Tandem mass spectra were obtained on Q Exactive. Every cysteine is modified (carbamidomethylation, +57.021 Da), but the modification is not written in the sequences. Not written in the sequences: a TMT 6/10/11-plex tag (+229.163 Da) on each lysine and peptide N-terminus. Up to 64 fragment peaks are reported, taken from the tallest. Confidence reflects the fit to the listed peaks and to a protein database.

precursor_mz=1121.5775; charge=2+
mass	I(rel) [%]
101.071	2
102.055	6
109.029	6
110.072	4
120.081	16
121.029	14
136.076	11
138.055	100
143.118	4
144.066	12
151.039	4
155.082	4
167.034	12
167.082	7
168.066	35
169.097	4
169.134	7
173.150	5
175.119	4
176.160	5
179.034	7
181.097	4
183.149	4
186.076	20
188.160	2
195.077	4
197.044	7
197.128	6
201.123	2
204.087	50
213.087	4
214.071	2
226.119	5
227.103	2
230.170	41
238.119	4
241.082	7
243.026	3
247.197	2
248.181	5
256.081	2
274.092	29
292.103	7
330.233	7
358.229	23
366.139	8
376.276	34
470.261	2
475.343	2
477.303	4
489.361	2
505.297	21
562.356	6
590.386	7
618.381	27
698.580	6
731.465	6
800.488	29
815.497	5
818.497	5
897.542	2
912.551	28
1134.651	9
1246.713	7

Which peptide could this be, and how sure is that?
1) QFLIS(+79.97)PPAS(+79.97)PPVGWK (0.99)

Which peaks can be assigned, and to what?
101.071 = immonium Q, 120.081 = immonium F, 230.170 = whole tag, 330.233 = a1, 358.229 = b1, 376.276 = y1, 477.303 = a2, 505.297 = b2, 562.356 = y2, 590.386 = a3, 618.381 = b3, 731.465 = b4, 800.488 = b5-98, 815.497 = y5, 897.542 = b6-98, 912.551 = y6, 1246.713 = y10-98

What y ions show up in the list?
y1, y2, y5 and y6.

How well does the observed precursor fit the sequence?
Theoretical m/z 1121.5776; mass error -0.1 ppm.